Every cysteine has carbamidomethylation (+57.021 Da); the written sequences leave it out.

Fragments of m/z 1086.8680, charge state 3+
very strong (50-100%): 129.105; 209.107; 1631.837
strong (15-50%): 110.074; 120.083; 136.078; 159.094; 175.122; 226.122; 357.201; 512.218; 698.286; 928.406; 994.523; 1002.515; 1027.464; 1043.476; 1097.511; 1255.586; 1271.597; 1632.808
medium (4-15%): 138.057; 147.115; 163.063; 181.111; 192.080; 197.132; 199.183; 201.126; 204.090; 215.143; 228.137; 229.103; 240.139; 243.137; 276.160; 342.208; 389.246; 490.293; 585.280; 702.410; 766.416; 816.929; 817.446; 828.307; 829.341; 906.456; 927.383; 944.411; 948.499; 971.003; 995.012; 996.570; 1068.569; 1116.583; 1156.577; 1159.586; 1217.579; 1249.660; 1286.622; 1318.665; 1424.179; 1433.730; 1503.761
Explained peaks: 110.074 imm. H; 120.083 imm. F; 129.105 y1-H2O; 147.115 y1; 159.094 imm. W; 181.111 a2; 209.107 b2; 276.160 y2; 357.201 internal PMK; 389.246 y3; 490.293 y4; 512.218 b5; 585.280 internal PGGPFE; 817.446 y7; 944.411 b8; 948.499 y8; 994.523 y18²⁺; 1043.476 b9; 1156.577 b10; 1159.586 y10-NH3; 1271.597 b11; 1631.837 y15
Possible identities:
  AHSDTWM[+15.9949]VVLDPMKPGGPFEVMAQQTLEK, probability 0.90
Mass error: +8.0 ppm | Bond coverage: 13 of 28 | Protein: Sialate O-acetylesterase (SIAE, Q9HAT2) | Position in protein: 77-105 | Taxon: Homo sapiens | Observed mass: 3257.582 Da

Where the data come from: Taxon: Homo sapiens. The protease used was trypsin. The data were collected using HCD fragmentation.